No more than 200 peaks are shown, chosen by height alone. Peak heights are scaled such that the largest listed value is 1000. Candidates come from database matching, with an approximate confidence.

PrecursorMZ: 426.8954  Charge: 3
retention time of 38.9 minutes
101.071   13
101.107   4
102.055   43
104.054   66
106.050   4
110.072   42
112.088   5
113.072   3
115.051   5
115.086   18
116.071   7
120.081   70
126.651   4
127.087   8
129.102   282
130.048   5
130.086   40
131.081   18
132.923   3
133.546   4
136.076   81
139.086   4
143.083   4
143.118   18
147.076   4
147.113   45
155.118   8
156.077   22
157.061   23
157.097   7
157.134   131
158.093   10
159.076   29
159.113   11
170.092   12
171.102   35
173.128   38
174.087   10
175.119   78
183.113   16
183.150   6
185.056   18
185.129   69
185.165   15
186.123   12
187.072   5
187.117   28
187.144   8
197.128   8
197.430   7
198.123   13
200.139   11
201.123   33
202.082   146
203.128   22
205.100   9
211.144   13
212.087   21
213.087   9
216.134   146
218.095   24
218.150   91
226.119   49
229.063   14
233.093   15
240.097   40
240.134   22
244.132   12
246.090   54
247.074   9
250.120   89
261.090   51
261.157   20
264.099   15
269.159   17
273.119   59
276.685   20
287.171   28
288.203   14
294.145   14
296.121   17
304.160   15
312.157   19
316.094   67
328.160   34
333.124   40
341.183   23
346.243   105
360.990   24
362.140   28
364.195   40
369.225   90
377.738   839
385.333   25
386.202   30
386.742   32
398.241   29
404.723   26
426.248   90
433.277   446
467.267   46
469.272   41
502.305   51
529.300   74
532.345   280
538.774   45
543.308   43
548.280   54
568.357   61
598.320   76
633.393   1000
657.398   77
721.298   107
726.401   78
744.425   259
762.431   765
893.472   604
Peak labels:
101.107 K immonium
102.055 E immonium
104.054 M immonium
129.102 y1-H2O+
130.086 y1-NH3+
131.081 int AS-CO
147.113 y1+
157.134 a2+
159.076 int AS
174.087 int SN-CO
185.129 b2+
198.123 int SK-H2O
200.139 y2-H2O+
201.123 y2-NH3+
202.082 int SN
216.134 int SK
218.095 int NM-CO
218.150 y2+
233.093 int ME-CO
246.090 int NM
261.090 int ME
269.159 int SKA-H2O
273.119 int ASN
287.171 int SKA
333.124 int SNM
346.243 y3+
362.140 int MET
386.202 b4+
433.277 y4+
532.345 y5+
538.774 y10-H2O++
633.393 y6+
744.425 y7-H2O+
762.431 y7+
893.472 y8+
Best candidate: LASNMETVSKAK
Assignment confidence: very high
Modified residues: none
Formula: C53H95N15O19S
Theoretical neutral mass: 1277.6649 Da
Precursor mass error: -0.4 ppm
Matched intensity: 62%
Cleavages seen: 9 of 11
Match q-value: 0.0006
Protein match: Myosin-4 (Myh4, Q5SX39)
Location: 1235-1246
Protein's organism: Mus musculus
Neutral mass: 1277.664 Da
Cleavage: one end was not made by the enzyme
Order not fixed by the main ion series: L1-A2, S3-N4

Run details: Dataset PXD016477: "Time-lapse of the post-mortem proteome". Sample origin: Mus musculus. Conditions of this sample: strain: CBB6F1; material: mandible (dentary); genotype: wild type; treatment: post-mortem at 21 °C; time: 24 h post-mortem. Cleavage enzyme: trypsin. For these measurements the instrument was Q Exactive.